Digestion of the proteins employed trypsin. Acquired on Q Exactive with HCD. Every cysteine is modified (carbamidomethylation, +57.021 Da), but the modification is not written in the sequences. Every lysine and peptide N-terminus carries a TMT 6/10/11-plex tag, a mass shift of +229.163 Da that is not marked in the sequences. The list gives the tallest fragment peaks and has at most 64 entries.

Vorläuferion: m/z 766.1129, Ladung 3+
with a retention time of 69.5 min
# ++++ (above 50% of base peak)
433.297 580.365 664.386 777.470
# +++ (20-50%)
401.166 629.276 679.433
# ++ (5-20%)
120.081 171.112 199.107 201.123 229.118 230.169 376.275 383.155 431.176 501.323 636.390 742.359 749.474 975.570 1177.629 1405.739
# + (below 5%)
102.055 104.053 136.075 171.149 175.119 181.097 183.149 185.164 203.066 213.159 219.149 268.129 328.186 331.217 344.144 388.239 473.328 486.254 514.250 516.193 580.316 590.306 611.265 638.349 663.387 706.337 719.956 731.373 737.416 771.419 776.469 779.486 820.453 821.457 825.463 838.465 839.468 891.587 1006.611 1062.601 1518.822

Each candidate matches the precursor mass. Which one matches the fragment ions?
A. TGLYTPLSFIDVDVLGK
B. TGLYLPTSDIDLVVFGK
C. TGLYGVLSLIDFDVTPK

B. The matched b and y ions number 8 for A, 16 for B and 6 for C.

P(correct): 99%
Interpreted peaks: 120.081 [immonium F], 136.075 [immonium Y], 171.112 [internal GL], 181.097 [internal PT-H2O], 185.164 [internal LV-CO], 199.107 [internal PT], 201.123 [internal DI-CO], 203.066 [internal SD], 213.159 [internal LV], 229.118 [internal DI], 230.169 [tag ion], 328.186 [internal DLV], 331.217 [b1], 344.144 [internal DID], 376.275 [y1], 388.239 [b2], 401.166 [internal PTSD], 431.176 [internal SDID], 433.297 [y2], 473.328 [a3], 501.323 [b3], 514.250 [internal PTSDI], 580.365 [y3], 629.276 [internal PTSDID], 636.390 [a4], 664.386 [b4], 679.433 [y4], 749.474 [a5], 777.470 [b5], 891.587 [y6], 975.570 [b7], 1006.611 [y7], 1062.601 [b8], 1177.629 [b9], 1405.739 [b11], 1518.822 [b12]